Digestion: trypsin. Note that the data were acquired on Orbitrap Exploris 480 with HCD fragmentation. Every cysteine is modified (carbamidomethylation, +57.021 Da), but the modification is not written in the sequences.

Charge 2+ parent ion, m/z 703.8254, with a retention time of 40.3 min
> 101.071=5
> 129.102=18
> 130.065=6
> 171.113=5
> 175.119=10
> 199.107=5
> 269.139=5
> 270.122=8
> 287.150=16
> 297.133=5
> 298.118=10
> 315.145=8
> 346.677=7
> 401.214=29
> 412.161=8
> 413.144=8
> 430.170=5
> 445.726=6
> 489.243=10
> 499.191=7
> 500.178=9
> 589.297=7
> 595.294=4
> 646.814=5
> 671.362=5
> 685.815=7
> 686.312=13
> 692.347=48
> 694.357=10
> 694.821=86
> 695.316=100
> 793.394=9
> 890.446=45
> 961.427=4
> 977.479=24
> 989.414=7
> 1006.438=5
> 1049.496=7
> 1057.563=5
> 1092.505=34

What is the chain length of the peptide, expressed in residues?
A total of 12 residues.

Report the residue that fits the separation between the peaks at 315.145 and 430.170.
Difference 115.025, in line with aspartate (D) (residue mass 115.027).

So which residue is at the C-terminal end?
It is arginine (R).

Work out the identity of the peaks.
175.119 -> y(1), 401.214 -> y(3), 595.294 -> y(5), 692.347 -> y(6), 346.677 -> y(6) 2+, 793.394 -> y(7), 890.446 -> y(8), 445.726 -> y(8) 2+, 977.479 -> y(9), 489.243 -> y(9) 2+, 1092.505 -> y(10), 315.145 -> b(2), 430.170 -> b(3), 1006.438 -> b(9), 297.133 -> b(2)-H2O, 298.118 -> b(2)-NH3, 412.161 -> b(3)-H2O, 413.144 -> b(3)-NH3, 499.191 -> b(4)-H2O, 500.178 -> b(4)-NH3, 989.414 -> b(9)-NH3, 101.071 -> a(1), 287.150 -> a(2), 694.821 -> precursor-H2O 2+, 695.316 -> precursor-NH3 2+, 171.113 -> int(PT-CO), 199.107 -> int(PT)

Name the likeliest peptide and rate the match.
QWDSPTPGHPER - firm